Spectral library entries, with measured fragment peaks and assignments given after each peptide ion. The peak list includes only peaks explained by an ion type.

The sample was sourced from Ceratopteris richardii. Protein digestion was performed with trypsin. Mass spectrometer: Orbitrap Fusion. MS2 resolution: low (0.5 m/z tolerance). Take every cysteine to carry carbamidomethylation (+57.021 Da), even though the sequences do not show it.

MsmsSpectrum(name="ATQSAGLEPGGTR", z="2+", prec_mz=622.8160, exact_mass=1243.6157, ms2=[
    (283.0, 3, "b_3-H2O"),
    (301.0, 4, "b_3"),
    (388.1, 8, "b_4"),
    (441.0, 32, "b_5-H2O"),
    (459.1, 30, "b_5"),
    (460.0, 3, "b_5 isotope"),
    (487.1, 100, "y_5"),
    (488.2, 20, "y_5 isotope"),
    (527.8, 11, "y_11-H2O++"),
    (536.7, 21, "y_11++"),
    (601.1, 9, "a_7"),
    (613.6, 74, "parent-H2O++"),
    (616.0, 58, "y_6"),
    (617.0, 23, "y_6 isotope"),
    (729.3, 4, "y_7"),
    (740.2, 21, "b_8-H2O"),
    (758.1, 66, "b_8"),
    (759.2, 30, "b_8 isotope"),
    (786.1, 99, "y_8"),
    (787.2, 31, "y_8 isotope"),
    (855.2, 3, "b_9"),
    (857.3, 22, "y_9"),
    (858.2, 8, "y_9 isotope"),
    (912.3, 3, "b_10"),
    (926.3, 7, "y_10-H2O"),
    (944.2, 20, "y_10"),
    (945.3, 10, "y_10 isotope")
])
Reliability: 99%

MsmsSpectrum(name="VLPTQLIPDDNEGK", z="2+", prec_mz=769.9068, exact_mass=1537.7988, ms2=[
    (539.2, 6, "b_5"),
    (562.1, 4, "y_5"),
    (563.2, 1, "y_5 isotope"),
    (652.2, 11, "b_6"),
    (653.3, 4, "b_6 isotope"),
    (663.9, 100, "y_12++"),
    (720.2, 2, "y_13++"),
    (747.3, 7, "b_7-H2O"),
    (748.3, 8, "b_7-NH3"),
    (749.3, 3, "b_7-NH3 isotope"),
    (756.1, 2, "y_7-H2O"),
    (774.2, 6, "y_7"),
    (775.2, 3, "y_7 isotope"),
    (862.3, 16, "b_8"),
    (887.2, 9, "y_8"),
    (888.1, 5, "y_8 isotope"),
    (1000.2, 5, "y_9"),
    (1001.1, 3, "y_9 isotope"),
    (1326.3, 4, "y_12"),
    (1327.4, 3, "y_12 isotope")
])
Reliability: 99%